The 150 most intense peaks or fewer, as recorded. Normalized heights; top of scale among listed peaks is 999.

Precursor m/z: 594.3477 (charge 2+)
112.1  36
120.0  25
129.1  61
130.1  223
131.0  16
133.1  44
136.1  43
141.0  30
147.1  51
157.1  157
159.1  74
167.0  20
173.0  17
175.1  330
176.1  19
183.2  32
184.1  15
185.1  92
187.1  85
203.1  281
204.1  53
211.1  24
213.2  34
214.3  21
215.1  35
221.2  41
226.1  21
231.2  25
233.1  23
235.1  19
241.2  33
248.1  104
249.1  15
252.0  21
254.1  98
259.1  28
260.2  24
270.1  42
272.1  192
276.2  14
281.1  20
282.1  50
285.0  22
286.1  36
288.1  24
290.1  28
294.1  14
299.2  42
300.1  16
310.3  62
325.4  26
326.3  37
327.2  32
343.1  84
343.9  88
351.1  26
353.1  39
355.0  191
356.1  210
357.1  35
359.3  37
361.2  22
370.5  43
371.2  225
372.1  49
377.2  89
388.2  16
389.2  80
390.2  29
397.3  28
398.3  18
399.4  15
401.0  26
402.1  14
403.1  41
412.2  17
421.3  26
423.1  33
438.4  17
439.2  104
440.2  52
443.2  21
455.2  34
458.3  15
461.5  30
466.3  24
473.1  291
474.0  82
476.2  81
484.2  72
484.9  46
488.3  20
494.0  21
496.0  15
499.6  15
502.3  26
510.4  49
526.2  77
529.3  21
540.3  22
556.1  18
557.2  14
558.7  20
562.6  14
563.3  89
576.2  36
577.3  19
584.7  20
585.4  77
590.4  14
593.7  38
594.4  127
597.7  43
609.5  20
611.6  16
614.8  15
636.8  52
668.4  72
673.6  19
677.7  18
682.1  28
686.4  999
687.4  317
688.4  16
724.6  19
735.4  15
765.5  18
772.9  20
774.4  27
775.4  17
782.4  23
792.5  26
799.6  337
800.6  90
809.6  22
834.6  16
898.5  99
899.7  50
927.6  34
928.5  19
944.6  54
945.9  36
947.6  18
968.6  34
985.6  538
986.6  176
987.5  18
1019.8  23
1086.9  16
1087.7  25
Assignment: TTSVIPLVETK [0.99]
Calculated mass: 1186.6809 Da
Explained intensity: 51%
From protein: cellulase (Ccel_0920, B8I8Q5)
Protein's organism: Ruminiclostridium cellulolyticum
Peptide ends: one end was not made by the enzyme
Residues whose order the peaks leave open: P6-L7
Fragment matches:
  129.1 y1-H2O
  130.1 y1-NH3
  147.1 y1
  175.1 a2
  185.1 b2-H2O
  203.1 b2
  248.1 y2
  272.1 b3-H2O
  290.1 b3
  343.9 y6^2+
  361.2 a4
  371.2 b4-H2O
  372.1 b4-H2O isotope
  377.2 y3
  389.2 b4
  390.2 b4 isotope
  476.2 y4
  502.3 b5
  668.4 y6-H2O
  686.4 y6
  687.4 y6 isotope
  799.6 y7
  800.6 y7 isotope
  898.5 y8
  899.7 y8 isotope
  968.6 y9-NH3
  985.6 y9
  986.6 y9 isotope

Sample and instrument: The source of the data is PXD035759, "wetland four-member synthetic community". Sample conditions: organism: Ruminiclostridium cellulolyticum + Desulfovibrio vulgaris + Methanospirillum hungatei + Methanosaeta concilii; strain: H10 + Hildenborough + JF-1 + GP6; material: cells (quad-culture cell pellet); medium: modified VM medium with 10 g/L cellulose. Enzyme used for proteolysis: trypsin. The spectra come from LTQ Orbitrap Elite, and fragmentation was by HCD. Fragment masses are of low resolution, good to about 0.5 m/z.